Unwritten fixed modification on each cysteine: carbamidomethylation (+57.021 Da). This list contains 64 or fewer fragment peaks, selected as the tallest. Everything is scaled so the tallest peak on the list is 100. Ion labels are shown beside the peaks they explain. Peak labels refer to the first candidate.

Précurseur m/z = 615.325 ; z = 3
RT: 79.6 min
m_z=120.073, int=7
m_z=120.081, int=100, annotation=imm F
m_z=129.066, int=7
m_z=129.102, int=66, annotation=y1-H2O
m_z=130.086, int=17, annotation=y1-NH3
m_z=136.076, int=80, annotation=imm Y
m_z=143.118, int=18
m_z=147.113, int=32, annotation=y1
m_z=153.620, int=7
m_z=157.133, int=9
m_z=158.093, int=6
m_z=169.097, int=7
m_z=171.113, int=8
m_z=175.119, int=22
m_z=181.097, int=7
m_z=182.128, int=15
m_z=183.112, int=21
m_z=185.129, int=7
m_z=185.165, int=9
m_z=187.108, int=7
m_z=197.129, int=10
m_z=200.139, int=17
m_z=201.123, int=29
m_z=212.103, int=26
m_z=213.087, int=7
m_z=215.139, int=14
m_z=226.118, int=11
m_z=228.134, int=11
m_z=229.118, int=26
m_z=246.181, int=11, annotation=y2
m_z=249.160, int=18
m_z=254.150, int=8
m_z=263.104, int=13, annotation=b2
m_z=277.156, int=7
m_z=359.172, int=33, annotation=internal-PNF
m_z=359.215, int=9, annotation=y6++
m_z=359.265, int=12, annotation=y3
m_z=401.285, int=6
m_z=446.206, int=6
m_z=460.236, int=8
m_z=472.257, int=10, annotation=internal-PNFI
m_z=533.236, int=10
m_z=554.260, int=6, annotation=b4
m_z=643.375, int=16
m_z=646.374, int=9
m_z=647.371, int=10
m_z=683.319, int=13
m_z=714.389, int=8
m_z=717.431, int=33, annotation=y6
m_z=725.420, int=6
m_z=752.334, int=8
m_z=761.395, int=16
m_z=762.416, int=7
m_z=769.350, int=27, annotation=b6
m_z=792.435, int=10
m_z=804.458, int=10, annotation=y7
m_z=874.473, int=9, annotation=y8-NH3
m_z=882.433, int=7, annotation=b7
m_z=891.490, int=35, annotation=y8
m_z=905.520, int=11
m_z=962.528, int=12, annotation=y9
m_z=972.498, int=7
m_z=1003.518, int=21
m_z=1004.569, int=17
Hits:
1. FDKYTNLASSPNFIVK 0.99
PTMs: none; Chemical formula: C86H130N20O25; Calculated monoisotopic mass: 1842.9516 Da; Share of listed intensity explained: 49%; Neutral mass: 1842.953 Da; Order not fixed by the main ion series: F1-D2, K3-Y4, T5-N6, P11-F13

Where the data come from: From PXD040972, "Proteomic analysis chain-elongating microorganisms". Recorded for this sample: organism: Clostridium kluyveri-dominated enrichment culture; material: cell pellet; medium: mineral medium. Enzymatic digestion was performed using trypsin. Tandem mass spectra were obtained on Q Exactive by means of HCD fragmentation.